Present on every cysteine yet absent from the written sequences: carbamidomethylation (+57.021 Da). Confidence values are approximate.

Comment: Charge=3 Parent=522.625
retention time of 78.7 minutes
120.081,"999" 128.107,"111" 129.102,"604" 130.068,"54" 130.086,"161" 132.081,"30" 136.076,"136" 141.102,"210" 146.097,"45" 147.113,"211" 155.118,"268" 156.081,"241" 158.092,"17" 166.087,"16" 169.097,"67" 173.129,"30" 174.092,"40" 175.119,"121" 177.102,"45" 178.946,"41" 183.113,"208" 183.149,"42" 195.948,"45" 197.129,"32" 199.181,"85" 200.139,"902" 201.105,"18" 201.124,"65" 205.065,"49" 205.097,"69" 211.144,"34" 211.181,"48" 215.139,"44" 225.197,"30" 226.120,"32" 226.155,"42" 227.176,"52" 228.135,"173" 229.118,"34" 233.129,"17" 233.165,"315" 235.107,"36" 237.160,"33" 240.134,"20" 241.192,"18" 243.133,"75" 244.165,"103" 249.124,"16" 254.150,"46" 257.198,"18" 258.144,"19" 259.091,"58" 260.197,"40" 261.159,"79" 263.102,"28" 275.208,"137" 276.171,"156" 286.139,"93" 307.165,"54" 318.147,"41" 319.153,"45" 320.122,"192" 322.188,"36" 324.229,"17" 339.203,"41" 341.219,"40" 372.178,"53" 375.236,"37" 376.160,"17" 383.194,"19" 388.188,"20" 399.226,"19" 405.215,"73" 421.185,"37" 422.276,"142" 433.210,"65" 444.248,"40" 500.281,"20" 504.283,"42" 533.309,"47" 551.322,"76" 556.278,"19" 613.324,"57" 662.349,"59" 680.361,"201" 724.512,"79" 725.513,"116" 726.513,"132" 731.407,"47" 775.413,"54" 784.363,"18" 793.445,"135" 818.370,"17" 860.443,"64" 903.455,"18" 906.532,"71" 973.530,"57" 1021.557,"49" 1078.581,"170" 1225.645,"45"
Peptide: NILFGDLLEEFKK [almost certain]
Modified residues: none
Cleavages seen: 11 of 12
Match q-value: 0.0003
Protein match: Uncharacterized protein (TDE_1630, Q73M79)
Protein positions: 14-26
Observed mass: 1564.853 Da
Stretches of unproven order: N1-I2
Fragment ions:
120.081	imm(F)
129.102	y1-H2O
130.086	y1-NH3
147.113	y1
200.139	a2
228.135	b2
257.198	y2-H2O
275.208	y2
286.139	internal GDL
320.122	internal FGD
341.219	b3
372.178	internal LEE
399.226	internal GDLL
405.215	internal EFK
422.276	y3
433.210	internal LFGD
533.309	y4-H2O
551.322	y4
613.324	y10++
662.349	y5-H2O
680.361	y5
793.445	y6
906.532	y7
1021.557	y8
1078.581	y9
1225.645	y10

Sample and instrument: The sample was obtained from Treponema denticola ATCC 35405. Sample details: strain: ATCC 35405. Peptides were produced with trypsin as the protease. Spectra were recorded on Q Exactive using HCD fragmentation.